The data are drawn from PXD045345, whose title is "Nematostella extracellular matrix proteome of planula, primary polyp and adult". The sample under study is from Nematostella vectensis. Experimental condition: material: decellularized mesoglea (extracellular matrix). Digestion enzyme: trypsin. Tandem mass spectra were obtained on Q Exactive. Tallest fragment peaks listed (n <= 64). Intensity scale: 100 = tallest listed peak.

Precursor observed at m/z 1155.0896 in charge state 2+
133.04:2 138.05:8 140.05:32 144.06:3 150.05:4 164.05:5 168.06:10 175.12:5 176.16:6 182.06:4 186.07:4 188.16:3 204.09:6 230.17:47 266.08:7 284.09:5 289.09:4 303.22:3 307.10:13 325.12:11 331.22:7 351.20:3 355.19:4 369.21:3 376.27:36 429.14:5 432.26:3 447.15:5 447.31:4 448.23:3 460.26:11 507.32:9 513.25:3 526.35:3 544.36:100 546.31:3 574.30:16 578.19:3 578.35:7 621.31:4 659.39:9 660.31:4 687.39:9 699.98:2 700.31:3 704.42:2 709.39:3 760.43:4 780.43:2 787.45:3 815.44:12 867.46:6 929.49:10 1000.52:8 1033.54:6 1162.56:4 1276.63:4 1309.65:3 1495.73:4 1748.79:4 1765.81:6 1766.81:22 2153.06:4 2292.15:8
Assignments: y_3 at 544.36, cleaved tag at 230.17, y_1 at 376.27, b_3 at 574.30, b_5 at 815.44, b_2 at 460.26, b_6 at 929.49, b_4 at 687.39, y_4 at 659.39, b_7 at 1000.52, b_1 at 331.22, b_14 at 1765.81, y_8 at 1033.54, b_9 at 1276.63, y_5 at 760.43, y_2 at 447.31, b_14-NH3 at 1748.79, a_3 at 546.31, a_1 at 303.22, a_5 at 787.45, a_2 at 432.26, y_10 at 1309.65, y_3-H2O at 526.35
ID: [TMT6plex]-TENLQNAFEGSETDPAK[TMT6plex]
Match probability: 99%
Modified residues: a TMT 6/10/11-plex tag on the N-terminus and a TMT 6/10/11-plex tag on K17; Chemical formula: C93[13C]8H159N23[15N]2O36; Monoisotopic mass: 2308.1589 Da; Precursor error: +2.5 ppm; Share of listed intensity explained: 56%; Species: Nematostella vectensis; Observed mass: 2308.165 Da